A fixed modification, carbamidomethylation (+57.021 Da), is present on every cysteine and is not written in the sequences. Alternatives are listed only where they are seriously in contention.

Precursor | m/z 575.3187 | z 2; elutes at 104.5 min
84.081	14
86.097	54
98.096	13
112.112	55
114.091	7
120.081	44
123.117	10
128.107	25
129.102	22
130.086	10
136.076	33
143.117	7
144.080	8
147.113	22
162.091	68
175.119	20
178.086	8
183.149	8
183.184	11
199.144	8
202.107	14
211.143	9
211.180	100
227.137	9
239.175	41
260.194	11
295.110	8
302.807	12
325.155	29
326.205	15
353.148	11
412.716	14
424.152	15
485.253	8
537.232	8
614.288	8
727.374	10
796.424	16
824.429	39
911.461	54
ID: [Delta:H(2)C(2)]-VLSPLEYFR (likely)
Measured neutral mass: 1148.623 Da
Fragment annotation: 175.119 (y1), 485.253 (y3), 614.288 (y4), 727.374 (y5), 824.429 (y6), 412.716 (y6++), 911.461 (y7), 239.175 (b2), 326.205 (b3), 98.096 (a1), 211.180 (a2), 183.149 (internal PL-CO), 211.143 (internal PL), 86.097 (Imm-L/I), 120.081 (Imm-F), 136.076 (Imm-Y)

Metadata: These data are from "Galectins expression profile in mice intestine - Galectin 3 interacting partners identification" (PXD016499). Biological source: Mus musculus. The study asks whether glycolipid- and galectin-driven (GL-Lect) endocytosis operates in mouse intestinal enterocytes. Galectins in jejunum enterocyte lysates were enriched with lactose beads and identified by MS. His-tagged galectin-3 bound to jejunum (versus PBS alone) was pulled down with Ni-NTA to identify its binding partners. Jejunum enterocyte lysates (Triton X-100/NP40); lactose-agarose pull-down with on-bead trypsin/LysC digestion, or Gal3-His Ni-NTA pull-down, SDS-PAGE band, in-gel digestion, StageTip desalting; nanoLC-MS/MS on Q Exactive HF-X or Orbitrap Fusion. Cleaved with trypsin. Method used for fragmentation: HCD.